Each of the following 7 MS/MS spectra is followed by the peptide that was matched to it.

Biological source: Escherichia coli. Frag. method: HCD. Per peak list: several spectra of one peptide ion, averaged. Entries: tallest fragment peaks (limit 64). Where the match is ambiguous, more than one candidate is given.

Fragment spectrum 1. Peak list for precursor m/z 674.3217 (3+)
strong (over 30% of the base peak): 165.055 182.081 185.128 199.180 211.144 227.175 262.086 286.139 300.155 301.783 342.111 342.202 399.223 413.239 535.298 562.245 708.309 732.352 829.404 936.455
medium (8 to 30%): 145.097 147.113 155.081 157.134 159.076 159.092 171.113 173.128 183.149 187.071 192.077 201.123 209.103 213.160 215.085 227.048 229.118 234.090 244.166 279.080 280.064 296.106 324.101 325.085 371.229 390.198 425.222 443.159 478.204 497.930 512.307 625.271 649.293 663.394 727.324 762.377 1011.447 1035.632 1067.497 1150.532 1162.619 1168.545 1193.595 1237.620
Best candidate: ILDAVPAGHDFTPLMTC[Carbamidomethyl]Y (probable)
Cleavages seen: 8 of 17 | Protein match: Dihydroorotase (pyrC, P05020) | Organism: Escherichia coli
Fragment ions: y1 (182.08); a2 (199.18); b2 (227.18); internal DAV (286.14); internal LDA (300.16); y2-H2O (324.10); y2 (342.11); b3 (342.20); internal LDAV (399.22); b4 (413.24); y3 (443.16); internal PAGHD (478.20); b5 (512.31); internal PAGHDF (625.27); b12 (1237.62)

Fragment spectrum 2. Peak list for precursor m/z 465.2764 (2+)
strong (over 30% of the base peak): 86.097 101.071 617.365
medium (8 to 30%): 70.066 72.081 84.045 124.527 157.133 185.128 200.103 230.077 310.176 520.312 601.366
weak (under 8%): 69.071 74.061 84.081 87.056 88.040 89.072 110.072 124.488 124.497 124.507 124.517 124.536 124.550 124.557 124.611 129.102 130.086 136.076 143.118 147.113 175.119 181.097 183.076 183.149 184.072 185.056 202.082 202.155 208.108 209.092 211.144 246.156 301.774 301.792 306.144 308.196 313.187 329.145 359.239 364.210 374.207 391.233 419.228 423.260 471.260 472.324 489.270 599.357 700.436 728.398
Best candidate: IAQPPLYK (secure)
Cleavages seen: 6 of 7 | Protein match: DNA gyrase subunit B (gyrB, P0AES6) | Organism: Escherichia coli
Fragment ions: imm P (70.07); imm Q-NH3 (84.05); imm K-NH3 (84.08); imm L/I (86.10); imm Q (101.07); y1-H2O (129.10); y1-NH3 (130.09); imm Y (136.08); y1 (147.11); a2 (157.13); internal PL-CO (183.15); b2 (185.13); internal AQ (200.10); internal PL (211.14); internal PPL (308.20); y2 (310.18); b3 (313.19); internal PLY (374.21); y3 (423.26); internal PPLY (471.26); y4 (520.31); y5 (617.37); y6-NH3 (728.40)

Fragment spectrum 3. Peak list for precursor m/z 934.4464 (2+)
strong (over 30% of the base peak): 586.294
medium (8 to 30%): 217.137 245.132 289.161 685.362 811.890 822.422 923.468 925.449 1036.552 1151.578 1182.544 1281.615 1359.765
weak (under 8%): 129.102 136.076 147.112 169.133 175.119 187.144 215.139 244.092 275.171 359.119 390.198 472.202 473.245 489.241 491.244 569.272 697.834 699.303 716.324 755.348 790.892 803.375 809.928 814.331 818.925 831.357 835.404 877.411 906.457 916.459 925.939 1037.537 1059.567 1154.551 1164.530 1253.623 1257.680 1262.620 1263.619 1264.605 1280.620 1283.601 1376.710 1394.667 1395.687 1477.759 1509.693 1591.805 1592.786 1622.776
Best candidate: IMLDN[Deamidated]EDITHVPAENR (secure)
Cleavages seen: 12 of 15 | Protein match: Spermidine/putrescine import ATP-binding protein PotA (potA, P69874) | Organism: Escherichia coli
Fragment ions: y1 (175.12); internal IT-CO (187.14); internal IT (215.14); a2 (217.14); internal EN (244.09); b2 (245.13); y2 (289.16); b4 (473.25); y4 (489.24); y5-NH3 (569.27); y5 (586.29); y6 (685.36); b6-H2O (699.30); y14-H2O++ (803.38); b7-H2O (814.33); y7 (822.42); y8 (923.47); p-H2O++ (925.45); p-NH3++ (925.94); y9 (1036.55); y10 (1151.58); y11-H2O (1262.62); y11-H2O iso1 (1263.62); y11-H2O iso2 (1264.61); y11 (1280.62)

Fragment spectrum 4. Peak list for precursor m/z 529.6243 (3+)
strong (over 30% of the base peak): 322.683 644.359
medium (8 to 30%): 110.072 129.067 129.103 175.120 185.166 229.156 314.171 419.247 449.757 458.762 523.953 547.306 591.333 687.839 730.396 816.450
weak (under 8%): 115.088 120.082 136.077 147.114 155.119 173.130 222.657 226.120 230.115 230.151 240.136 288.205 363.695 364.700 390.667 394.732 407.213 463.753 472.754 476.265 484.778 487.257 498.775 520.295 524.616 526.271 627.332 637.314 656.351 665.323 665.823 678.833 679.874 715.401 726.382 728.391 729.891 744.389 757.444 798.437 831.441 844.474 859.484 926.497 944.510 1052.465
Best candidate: KFDRQALHATMLR (secure)
Cleavages seen: 9 of 12 | Protein match: Ribosomal large subunit pseudouridine synthase D (rluD, P33643) | Organism: Escherichia coli
Fragment ions: imm H (110.07); imm F (120.08); y1 (175.12); y2 (288.21); y6++ (364.70); y3 (419.25); b8++ (498.78); y4 (520.30); p-NH3+++ (523.95); b4 (547.31); y5 (591.33); y11++ (656.35); y6 (728.39); y12++ (729.89); y12++ iso1 (730.40); b7 (859.48)

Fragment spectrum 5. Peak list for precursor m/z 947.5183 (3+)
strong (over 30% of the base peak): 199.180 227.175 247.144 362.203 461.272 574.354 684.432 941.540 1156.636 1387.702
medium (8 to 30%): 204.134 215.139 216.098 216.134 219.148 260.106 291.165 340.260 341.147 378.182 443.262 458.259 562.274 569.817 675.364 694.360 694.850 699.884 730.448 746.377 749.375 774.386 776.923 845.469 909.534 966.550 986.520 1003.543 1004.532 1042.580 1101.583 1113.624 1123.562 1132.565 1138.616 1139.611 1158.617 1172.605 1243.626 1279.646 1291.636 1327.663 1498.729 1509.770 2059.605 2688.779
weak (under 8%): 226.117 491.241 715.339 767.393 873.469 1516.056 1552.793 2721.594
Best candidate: IILSKEPQGFVADATIN[Deamidated]TPNGVLVASGK (secure)
Cleavages seen: 15 of 27 | Protein match: Ribosome-associated inhibitor A (raiA, P0AD49) | Organism: Escherichia coli
Fragment ions: a2 (199.18); y2 (204.13); internal TI (215.14); internal ASG (216.10); internal SK (216.13); internal FV-CO (219.15); internal PQ (226.12); b2 (227.18); internal FV (247.14); y3 (291.17); b3 (340.26); y4 (362.20); y5-H2O (443.26); internal LSKE (458.26); y5 (461.27); y6 (574.35); b6 (684.43); b13++ (699.88); y8 (730.45); b15-H2O++ (776.92); b8 (909.53); y10 (941.54); b9 (966.55); y11 (1042.58); b10 (1113.62); y12-H2O (1139.61)

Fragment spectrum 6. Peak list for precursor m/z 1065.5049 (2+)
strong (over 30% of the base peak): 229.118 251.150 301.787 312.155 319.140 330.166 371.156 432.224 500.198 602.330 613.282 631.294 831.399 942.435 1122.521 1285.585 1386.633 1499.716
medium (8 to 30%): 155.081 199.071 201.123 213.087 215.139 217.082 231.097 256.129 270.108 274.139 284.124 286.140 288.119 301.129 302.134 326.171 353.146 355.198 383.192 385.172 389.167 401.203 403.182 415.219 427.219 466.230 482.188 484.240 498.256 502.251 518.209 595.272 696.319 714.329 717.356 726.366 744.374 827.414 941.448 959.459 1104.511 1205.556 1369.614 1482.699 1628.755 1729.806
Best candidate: IDTATELTYYQNDGILHY (secure)
Cleavages seen: 14 of 17 | Protein match: Aconitate hydratase A (acnA, P25516) | Organism: Escherichia coli
Fragment ions: internal DT-H2O (199.07); a2 (201.12); internal TE-H2O (213.09); internal LT (215.14); internal DT (217.08); b2 (229.12); internal TE (231.10); internal LH (251.15); internal TAT-H2O (256.13); internal DTA-H2O (270.11); internal TAT (274.14); internal ATE-H2O (284.12); internal DGI (286.14); internal DTA (288.12); y2-H2O (301.13); internal ATE (302.13); b3-H2O (312.16); y2 (319.14); b3 (330.17); b4-H2O (383.19); internal DTAT (389.17); b4 (401.20); internal TATE (403.18); internal ATEL (415.22); y3 (432.22); b5-H2O (484.24); b5 (502.25); y5 (602.33); b6-H2O (613.28); b6 (631.29); y6 (717.36); b7-H2O (726.37); b7 (744.37); b8-H2O (827.41); y7 (831.40); y8-H2O (941.45); y8-NH3 (942.44); y8 (959.46); y9-H2O (1104.51); y9 (1122.52); y10 (1285.59); y11-NH3 (1369.61); y11 (1386.63); y12-NH3 (1482.70); y12 (1499.72); y13 (1628.76); y14 (1729.81)

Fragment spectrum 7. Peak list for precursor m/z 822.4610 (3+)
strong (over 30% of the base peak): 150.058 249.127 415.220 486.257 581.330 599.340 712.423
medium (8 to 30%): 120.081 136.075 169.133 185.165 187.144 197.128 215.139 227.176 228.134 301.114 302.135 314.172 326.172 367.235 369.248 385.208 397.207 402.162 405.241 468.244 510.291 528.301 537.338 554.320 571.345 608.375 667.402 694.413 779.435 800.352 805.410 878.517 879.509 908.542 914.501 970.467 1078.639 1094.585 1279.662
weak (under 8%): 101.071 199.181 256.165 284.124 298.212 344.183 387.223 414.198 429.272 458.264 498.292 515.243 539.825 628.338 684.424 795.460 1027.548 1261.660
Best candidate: ITEALAIPVIGIGAGNVTDGQILVM (probable)
Cleavages seen: 10 of 24 | Protein match: 3-methyl-2-oxobutanoate hydroxymethyltransferase (panB, P31057) | Organism: Escherichia coli
Fragment ions: imm Q (101.07); y1 (150.06); a2 (187.14); b2-H2O (197.13); internal IL-CO (199.18); b2 (215.14); internal IL (227.18); internal GIG (228.13); y2 (249.13); internal ALA (256.17); internal TEA-H2O (284.12); internal LAI (298.21); internal DGQ (301.11); internal TEA (302.14); internal EAL (314.17); b3-H2O (326.17); b3 (344.18); internal PVIG (367.24); internal ALAI (369.25); internal EALA (385.21); a4 (387.22); b4-H2O (397.21); internal TDGQ (402.16); internal DGQI (414.20); b4 (415.22); b5-H2O (510.29); b5 (528.30); internal PVIGIG (537.34); a6 (571.35); b6-H2O (581.33); b6 (599.34); a7 (684.42); b7-H2O (694.41); b7 (712.42); b9 (908.54); b11 (1078.64)